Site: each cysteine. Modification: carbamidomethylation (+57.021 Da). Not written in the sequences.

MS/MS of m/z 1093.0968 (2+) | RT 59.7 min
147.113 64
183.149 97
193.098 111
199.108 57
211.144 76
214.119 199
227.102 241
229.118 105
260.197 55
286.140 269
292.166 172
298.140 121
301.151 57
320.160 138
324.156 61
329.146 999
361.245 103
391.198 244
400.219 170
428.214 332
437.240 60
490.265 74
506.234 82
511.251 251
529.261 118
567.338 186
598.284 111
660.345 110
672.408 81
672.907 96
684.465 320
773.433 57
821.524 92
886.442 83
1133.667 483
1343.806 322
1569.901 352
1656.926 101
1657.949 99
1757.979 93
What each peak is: y1 at 147.11 | y2 at 260.20 | y3 at 361.25 | y6 at 684.47 | y7 at 821.52 | y10 at 1133.67 | y10^2 at 567.34 | y12 at 1343.81 | y12^2 at 672.41 | y14 at 1569.90 | y15 at 1656.93 | y16 at 1757.98 | b2 at 214.12 | b3 at 329.15 | b4 at 428.21 | b5 at 529.26 | b5-18 at 511.25 | b6-18 at 598.28 | a3 at 301.15 | a4 at 400.22 | internal PL-28 at 183.15 | internal PT at 199.11 | internal PL at 211.14 | internal PE at 227.10 | internal LD at 229.12 | internal TSP at 286.14 | internal PEP at 324.16 | internal PEPL at 437.24 | internal PLPTNH at 660.35 | y12^2 M+1 at 672.91
Peptide call: [+43.0058]-GLDVTSPEPLPTNHPLLTLK [very high]
Mods: carbamylation on the N-terminus; Formula: C98H161N25O31; Calculated mass: 2184.1790 Da; Bonds covered: 12 of 19; Protein match: Glyoxylate reductase/hydroxypyruvate reductase (GRHPR, Q9UBQ7); Residues: 267-286; Organism: Homo sapiens; Precursor neutral mass: 2184.179 Da; Order taken from the database: G1-L2, P7-E8, P9-L10, P11-N13, P15-L17

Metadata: The biological material was derived from Homo sapiens. Recorded for this sample: clinical group: histologically normal; time: adult; material: monocytes; extract: basic reversed-phase peptide fractionation; method: basic reversed-phase fractionation, LTQ Orbitrap Elite; fraction: 19. The technique used to fragment the peptides was HCD.